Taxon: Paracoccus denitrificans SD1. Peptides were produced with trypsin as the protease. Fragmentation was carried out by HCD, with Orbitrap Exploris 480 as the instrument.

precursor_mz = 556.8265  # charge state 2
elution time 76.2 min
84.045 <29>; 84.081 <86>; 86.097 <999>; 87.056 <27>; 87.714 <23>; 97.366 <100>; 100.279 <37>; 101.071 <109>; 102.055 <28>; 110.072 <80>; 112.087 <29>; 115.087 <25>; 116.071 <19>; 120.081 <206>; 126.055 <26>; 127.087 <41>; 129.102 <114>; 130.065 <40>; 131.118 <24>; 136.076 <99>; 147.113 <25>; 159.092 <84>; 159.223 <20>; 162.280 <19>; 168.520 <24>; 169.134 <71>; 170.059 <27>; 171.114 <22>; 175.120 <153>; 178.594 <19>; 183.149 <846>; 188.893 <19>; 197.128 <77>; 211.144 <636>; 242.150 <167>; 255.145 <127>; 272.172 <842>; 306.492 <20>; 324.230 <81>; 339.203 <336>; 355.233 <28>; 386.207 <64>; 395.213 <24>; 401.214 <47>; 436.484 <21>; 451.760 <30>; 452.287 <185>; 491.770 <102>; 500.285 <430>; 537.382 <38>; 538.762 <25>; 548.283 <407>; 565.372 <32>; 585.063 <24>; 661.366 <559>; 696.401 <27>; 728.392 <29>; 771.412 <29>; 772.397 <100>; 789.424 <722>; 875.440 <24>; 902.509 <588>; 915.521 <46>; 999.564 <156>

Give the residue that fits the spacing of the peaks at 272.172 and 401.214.
A difference of 129.042 is observed; it matches glutamate (E), residue mass 129.043.

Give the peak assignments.
175.120 is y1 +R; 272.172 is y2 +P; 401.214 is y3 +E; 548.283 is y4 +F; 661.366 is y5 +I; 789.424 is y6 +Q; 395.213 is y6^2+; 902.509 is y7 +L; 451.760 is y7^2+; 999.564 is y8 +P; 500.285 is y8^2+; 211.144 is b2 +LP; 324.230 is b3 +L; 452.287 is b4 +Q; 565.372 is b5 +I; 255.145 is y2-NH3; 771.412 is y6-H2O; 772.397 is y6-NH3; 386.207 is y6-H2O^2+; 491.770 is y8-NH3^2+; 183.149 is a2; 242.150 is int. LQ; 339.203 is int. PLQ; 355.233 is int. LQI; 84.045 is imm. E-H2O; 86.097 is imm. L/I; 101.071 is imm. Q; 102.055 is imm. E; 112.087 is imm. R-NH3; 120.081 is imm. F

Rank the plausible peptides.
LPLQIFEPR
Estimated confidence: 0.99

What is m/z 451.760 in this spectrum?
m/z 451.760 represents y7^2+, namely the last 7 residues (LQIFEPR), charge 2+.